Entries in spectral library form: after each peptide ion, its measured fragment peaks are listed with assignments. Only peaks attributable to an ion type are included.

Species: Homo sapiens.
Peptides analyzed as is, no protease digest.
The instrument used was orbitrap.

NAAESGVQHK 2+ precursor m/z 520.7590
peak 926.48 I=0.177 = y9
peak 855.44 I=1.000 = y8
peak 784.39 I=0.498 = y7
peak 766.38 I=0.408 = y7-H2O
peak 655.35 I=0.607 = y6
peak 568.32 I=0.200 = y5
peak 412.23 I=0.074 = y3
peak 395.20 I=0.074 = y3-NH3
peak 394.22 I=0.070 = y3-H2O
peak 284.17 I=0.217 = y2
peak 266.16 I=0.096 = y2-H2O
peak 257.12 I=0.271 = b3
peak 240.10 I=0.124 = b3-NH3
peak 201.09 I=0.103 = int AE
peak 186.09 I=0.681 = b2
peak 173.09 I=0.143 = int AE-CO
peak 158.09 I=0.714 = a2
peak 147.11 I=0.076 = y1
peak 143.08 I=0.068 = int AA
peak 129.10 I=0.099 = y1-H2O
peak 110.07 I=0.140 = imm(H)
peak 102.06 I=0.073 = imm(E)
Certainty: high, 99%

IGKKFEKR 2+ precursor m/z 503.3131
peak 1005.62 I=1.000 = precursor
peak 892.53 I=0.441 = y7
peak 835.51 I=0.141 = y6
peak 707.42 I=0.294 = y5
peak 703.41 I=0.034 = b6
peak 579.33 I=0.205 = y4
peak 432.26 I=0.031 = y3
peak 303.21 I=0.107 = y2
peak 175.12 I=0.148 = y1
peak 86.10 I=0.104 = imm(L/I)
peak 84.08 I=0.050 = imm(K-NH3)
Certainty: high, 99%